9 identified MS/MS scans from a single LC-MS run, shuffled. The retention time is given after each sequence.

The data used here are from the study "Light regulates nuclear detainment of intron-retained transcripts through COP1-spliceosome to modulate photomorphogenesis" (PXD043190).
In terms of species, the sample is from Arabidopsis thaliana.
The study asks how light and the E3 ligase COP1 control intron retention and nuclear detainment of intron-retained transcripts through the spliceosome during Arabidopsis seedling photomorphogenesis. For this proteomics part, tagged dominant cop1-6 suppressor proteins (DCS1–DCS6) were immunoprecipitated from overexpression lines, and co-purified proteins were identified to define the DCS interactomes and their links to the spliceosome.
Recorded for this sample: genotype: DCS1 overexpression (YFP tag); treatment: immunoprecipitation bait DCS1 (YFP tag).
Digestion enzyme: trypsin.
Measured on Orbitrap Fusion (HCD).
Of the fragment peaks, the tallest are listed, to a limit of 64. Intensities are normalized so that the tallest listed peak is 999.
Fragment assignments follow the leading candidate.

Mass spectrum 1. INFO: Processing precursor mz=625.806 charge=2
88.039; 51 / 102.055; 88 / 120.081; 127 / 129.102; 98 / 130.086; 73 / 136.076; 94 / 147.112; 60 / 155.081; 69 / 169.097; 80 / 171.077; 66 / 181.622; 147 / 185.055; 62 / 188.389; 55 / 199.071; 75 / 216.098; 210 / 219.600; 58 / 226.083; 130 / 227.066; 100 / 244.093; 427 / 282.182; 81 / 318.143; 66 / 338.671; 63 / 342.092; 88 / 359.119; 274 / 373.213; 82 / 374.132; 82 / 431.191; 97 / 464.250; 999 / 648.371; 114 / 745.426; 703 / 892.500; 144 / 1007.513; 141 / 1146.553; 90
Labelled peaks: y1 = 147.11, y4 = 464.25, y6 = 648.37, y7 = 745.43, y7^2 = 373.21, y8 = 892.50, y9 = 1007.51, b2 = 244.09, b3 = 359.12, y1-H2O = 129.10, y1-NH3 = 130.09, b2-H2O = 226.08, b2-NH3 = 227.07, b3-NH3 = 342.09, a2 = 216.10, PG internal = 155.08, PA internal = 169.10, PAL internal = 282.18, PGY internal = 318.14, DFPA internal = 431.19, imm D = 88.04, imm E = 102.06, imm F = 120.08, imm Y = 136.08
Best candidate: NEDFPALPGYK - confident
Eluted at 76.1 min

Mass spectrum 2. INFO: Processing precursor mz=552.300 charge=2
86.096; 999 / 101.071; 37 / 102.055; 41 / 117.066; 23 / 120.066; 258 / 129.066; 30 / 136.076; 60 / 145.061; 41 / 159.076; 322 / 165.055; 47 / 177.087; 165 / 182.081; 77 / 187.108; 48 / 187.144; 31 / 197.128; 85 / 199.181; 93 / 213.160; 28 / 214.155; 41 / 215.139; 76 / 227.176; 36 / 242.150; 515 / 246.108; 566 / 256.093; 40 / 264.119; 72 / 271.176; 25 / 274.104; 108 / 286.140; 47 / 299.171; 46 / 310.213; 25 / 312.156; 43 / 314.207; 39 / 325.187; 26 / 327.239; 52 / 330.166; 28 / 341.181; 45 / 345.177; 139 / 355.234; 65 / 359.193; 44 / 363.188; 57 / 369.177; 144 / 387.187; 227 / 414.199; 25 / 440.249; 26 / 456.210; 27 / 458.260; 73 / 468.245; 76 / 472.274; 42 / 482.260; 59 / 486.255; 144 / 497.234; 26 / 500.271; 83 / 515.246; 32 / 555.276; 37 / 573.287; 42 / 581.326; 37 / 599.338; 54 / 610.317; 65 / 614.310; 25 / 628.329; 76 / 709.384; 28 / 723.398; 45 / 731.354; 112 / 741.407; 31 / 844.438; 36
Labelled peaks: y1 = 120.07, y2 = 177.09, y3 = 264.12, y4 = 363.19, b2 = 129.07, b3 = 242.15, b4 = 355.23, b7 = 628.33, b8 = 741.41, y1-H2O = 102.06, y2-H2O = 159.08, y3-H2O = 246.11, y4-H2O = 345.18, y5-H2O = 458.26, y8-H2O = 731.35, y9-H2O = 844.44, b7-H2O = 610.32, b8-H2O = 723.40, a2 = 101.07, a3 = 214.16, a4 = 327.24, SG-CO internal = 117.07, SG internal = 145.06, VS internal = 187.11, TI-CO internal = 187.14, TI-H2O internal = 197.13, II-CO internal = 199.18, IV internal = 213.16, TI internal = 215.14, II internal = 227.18, GDT-H2O internal = 256.09, GDT internal = 274.10, IGD internal = 286.14, DTI-H2O internal = 312.16, TIV internal = 314.21, DTI internal = 330.17, IGDT internal = 387.19, imm L/I = 86.10
Best candidate: GAIIGDTIVSGT - confident
Eluted at 79.8 min

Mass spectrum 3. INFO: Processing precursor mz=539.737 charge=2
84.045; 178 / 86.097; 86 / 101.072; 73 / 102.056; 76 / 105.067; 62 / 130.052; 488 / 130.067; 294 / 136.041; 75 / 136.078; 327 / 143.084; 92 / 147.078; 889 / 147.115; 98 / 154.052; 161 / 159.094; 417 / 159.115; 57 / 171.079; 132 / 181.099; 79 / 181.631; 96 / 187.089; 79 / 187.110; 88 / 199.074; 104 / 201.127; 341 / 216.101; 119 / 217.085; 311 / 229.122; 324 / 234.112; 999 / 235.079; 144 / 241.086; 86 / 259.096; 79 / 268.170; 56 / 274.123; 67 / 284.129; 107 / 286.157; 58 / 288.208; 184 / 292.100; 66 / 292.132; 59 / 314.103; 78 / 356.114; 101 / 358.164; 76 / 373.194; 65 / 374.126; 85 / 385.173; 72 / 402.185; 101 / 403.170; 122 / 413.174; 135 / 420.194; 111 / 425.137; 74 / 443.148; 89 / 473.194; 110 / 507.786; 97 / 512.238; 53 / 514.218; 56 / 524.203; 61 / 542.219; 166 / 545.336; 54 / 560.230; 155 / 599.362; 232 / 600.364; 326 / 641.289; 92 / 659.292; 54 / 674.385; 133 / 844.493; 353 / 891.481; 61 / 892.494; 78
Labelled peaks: y1 = 147.08, y2 = 234.11, y3 = 420.19, b2 = 229.12, b3 = 358.16, b4 = 473.19, b5 = 560.23, b6 = 659.29, y1-NH3 = 130.05, y2-H2O = 216.10, y2-NH3 = 217.09, y3-H2O = 402.19, y3-NH3 = 403.17, b5-H2O = 542.22, b6-H2O = 641.29, a2 = 201.13, SV-CO internal = 159.12, SV internal = 187.11, EE-H2O internal = 241.09, EE internal = 259.10, WS internal = 274.12, VW internal = 286.16, EED-H2O internal = 356.11, SVW internal = 373.19, EED internal = 374.13, imm E-H2O = 84.05, imm Q = 101.07, imm E = 102.06, imm W = 159.09
Best candidate: VEEDSVWSQ - confident
Eluted at 51.8 min

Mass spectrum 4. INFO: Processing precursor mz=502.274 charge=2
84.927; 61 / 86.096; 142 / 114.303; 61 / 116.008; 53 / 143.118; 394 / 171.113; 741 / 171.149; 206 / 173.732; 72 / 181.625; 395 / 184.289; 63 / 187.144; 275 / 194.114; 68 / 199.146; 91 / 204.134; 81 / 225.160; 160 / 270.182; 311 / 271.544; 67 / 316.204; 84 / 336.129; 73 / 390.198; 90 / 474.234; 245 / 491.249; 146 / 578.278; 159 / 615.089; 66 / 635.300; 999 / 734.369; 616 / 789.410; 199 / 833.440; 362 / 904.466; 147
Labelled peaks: y2 = 204.13, y4 = 390.20, y5 = 491.25, y6 = 578.28, y7 = 635.30, y8 = 734.37, y9 = 833.44, y10 = 904.47, b2 = 171.11, b3 = 270.18, a2 = 143.12, VV-CO internal = 171.15, VV internal = 199.15
Best candidate: VAVVGSTGEGK - confident
Eluted at 21.1 min

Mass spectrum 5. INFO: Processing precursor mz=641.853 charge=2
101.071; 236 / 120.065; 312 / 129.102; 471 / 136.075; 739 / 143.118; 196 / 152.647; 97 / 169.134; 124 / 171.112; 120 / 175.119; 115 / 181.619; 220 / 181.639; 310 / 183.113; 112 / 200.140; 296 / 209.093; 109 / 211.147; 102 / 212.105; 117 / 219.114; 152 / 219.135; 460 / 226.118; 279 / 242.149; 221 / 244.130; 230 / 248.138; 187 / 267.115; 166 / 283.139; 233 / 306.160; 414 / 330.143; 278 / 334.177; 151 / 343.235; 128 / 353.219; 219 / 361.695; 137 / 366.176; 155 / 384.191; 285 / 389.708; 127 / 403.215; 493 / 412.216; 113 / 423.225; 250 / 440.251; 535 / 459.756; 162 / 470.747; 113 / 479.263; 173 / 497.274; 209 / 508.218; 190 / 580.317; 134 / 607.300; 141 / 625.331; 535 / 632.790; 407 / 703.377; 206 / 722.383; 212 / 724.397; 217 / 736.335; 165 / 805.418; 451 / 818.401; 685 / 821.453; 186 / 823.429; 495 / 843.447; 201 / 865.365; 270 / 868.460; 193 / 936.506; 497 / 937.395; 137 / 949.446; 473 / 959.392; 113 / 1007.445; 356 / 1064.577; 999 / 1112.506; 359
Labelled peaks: y1 = 120.07, y2 = 219.14, y8 = 843.45, b2 = 244.13, b4 = 440.25, b7 = 722.38, b7^2 = 361.70, b8 = 823.43, b8^2 = 412.22, b9 = 936.51, b10 = 1064.58, b2-H2O = 226.12, b4-NH3 = 423.23, b8-H2O = 805.42, b8-H2O^2 = 403.22, b9-H2O^2 = 459.76, PNA internal = 283.14, PNAT internal = 384.19, PVPNA internal = 479.26, PNATL internal = 497.27, PNATLQ internal = 625.33, imm Q = 101.07
Best candidate: DKPVPNATLQVT - confident
Eluted at 53.3 min

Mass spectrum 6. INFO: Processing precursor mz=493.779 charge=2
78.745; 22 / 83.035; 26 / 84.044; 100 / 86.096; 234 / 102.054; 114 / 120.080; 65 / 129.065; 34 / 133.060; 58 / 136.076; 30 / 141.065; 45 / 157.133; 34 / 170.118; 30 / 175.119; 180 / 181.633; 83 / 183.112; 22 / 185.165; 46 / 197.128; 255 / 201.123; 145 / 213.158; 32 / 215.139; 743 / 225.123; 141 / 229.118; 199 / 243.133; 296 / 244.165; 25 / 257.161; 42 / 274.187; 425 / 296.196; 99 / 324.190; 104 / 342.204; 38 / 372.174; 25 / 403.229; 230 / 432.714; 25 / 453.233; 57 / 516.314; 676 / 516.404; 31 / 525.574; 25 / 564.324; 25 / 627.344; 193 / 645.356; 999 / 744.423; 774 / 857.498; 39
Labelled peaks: y1 = 175.12, y2 = 274.19, y3 = 403.23, y4 = 516.31, y5 = 645.36, y6 = 744.42, b2 = 243.13, b3 = 342.20, y2-NH3 = 257.16, y5-H2O = 627.34, b2-H2O = 225.12, b3-H2O = 324.19, b4-H2O = 453.23, a1 = 102.05, a2 = 215.14, LV-CO internal = 185.17, VE-CO internal = 201.12, LV internal = 213.16, VE internal = 229.12, ELE internal = 372.17, imm E-H2O = 84.04, imm L/I = 86.10
Best candidate: ELVELEVR - confident
Eluted at 63.4 min

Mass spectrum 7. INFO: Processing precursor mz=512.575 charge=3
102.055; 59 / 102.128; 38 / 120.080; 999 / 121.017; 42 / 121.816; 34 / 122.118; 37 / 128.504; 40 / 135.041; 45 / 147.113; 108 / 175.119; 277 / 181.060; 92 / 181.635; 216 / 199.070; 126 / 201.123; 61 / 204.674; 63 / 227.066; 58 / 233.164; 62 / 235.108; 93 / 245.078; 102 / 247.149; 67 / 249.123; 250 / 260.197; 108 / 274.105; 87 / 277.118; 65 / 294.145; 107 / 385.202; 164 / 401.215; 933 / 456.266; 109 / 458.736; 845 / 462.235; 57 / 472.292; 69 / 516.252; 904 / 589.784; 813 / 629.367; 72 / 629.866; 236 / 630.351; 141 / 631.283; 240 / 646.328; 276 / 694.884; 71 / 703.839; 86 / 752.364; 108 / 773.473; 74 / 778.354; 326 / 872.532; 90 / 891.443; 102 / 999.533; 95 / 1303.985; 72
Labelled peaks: y1 = 175.12, y3 = 401.22, y6^2 = 385.20, y7^2 = 458.74, y8^2 = 516.25, y9^2 = 589.78, y10^2 = 646.33, y11^2 = 703.84, b2 = 245.08, y6-NH3 = 752.36, b2-H2O = 227.07, a1 = 102.06, imm F = 120.08
Best candidate: EDLFDFPRDPER - confident
Eluted at 80.1 min

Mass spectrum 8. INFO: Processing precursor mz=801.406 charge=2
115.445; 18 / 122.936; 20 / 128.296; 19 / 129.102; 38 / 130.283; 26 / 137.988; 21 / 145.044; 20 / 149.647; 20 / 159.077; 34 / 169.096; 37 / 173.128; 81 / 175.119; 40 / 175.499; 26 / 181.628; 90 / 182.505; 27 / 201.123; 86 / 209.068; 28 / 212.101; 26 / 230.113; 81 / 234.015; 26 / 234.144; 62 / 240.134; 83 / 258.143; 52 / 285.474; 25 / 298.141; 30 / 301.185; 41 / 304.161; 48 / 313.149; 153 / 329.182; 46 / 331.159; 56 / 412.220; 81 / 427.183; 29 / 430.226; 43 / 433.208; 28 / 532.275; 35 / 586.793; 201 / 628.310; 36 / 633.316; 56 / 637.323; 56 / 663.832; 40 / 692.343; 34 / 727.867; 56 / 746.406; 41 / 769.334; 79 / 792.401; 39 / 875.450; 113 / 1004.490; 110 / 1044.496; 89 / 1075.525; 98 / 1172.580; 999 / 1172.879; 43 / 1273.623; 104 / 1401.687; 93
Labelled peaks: y1 = 175.12, y2 = 304.16, y3 = 433.21, y4 = 532.28, y5 = 633.32, y6 = 746.41, y7 = 875.45, y8 = 1004.49, y9 = 1075.53, y10 = 1172.58, y10^2 = 586.79, y11 = 1273.62, y11^2 = 637.32, y13 = 1401.69, b2 = 201.12, b3 = 258.14, b4 = 329.18, b5 = 430.23, y11-H2O^2 = 628.31, y12-H2O^2 = 663.83, y13-H2O^2 = 692.34, b3-H2O = 240.13, b5-H2O = 412.22, a2 = 173.13, a4 = 301.19, precursor-H2O^2 = 792.40, TG internal = 159.08, PA internal = 169.10, TGA-H2O internal = 212.10, TGA internal = 230.11, PAE internal = 298.14, TGAT internal = 331.16, PAEE internal = 427.18
Best candidate: VTGATPAEELTVEER - confident
Eluted at 57.2 min

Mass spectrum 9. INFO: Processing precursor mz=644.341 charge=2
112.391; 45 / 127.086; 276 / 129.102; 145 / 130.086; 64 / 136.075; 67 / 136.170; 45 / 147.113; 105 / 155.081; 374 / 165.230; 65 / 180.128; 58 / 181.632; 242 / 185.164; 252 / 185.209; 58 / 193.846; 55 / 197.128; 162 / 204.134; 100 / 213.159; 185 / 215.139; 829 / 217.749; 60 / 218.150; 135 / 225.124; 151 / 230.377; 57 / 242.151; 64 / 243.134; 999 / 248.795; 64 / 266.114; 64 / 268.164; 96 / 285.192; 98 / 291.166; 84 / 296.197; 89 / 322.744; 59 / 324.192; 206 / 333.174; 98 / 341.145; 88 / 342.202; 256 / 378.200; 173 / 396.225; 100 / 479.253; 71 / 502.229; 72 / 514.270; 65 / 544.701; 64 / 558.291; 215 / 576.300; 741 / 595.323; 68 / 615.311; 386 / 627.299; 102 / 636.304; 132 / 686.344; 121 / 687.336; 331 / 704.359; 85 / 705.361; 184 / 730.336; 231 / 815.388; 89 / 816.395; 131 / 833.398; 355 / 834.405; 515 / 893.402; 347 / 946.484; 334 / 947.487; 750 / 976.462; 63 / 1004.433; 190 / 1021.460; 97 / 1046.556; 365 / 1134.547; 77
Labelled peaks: y1 = 147.11, y2 = 204.13, y3 = 291.17, y4 = 378.20, y6 = 576.30, y7 = 704.36, y8 = 833.40, y9 = 946.48, b2 = 243.13, b3 = 342.20, y1-H2O = 129.10, y1-NH3 = 130.09, y6-H2O = 558.29, y7-H2O = 686.34, y7-NH3 = 687.34, y8-H2O = 815.39, y10-H2O^2 = 514.27, b2-H2O = 225.12, b3-H2O = 324.19, a2 = 215.14, LV-CO internal = 185.16, LV internal = 213.16
Best candidate: ELVLEQPTSSGK - confident
Eluted at 45.4 min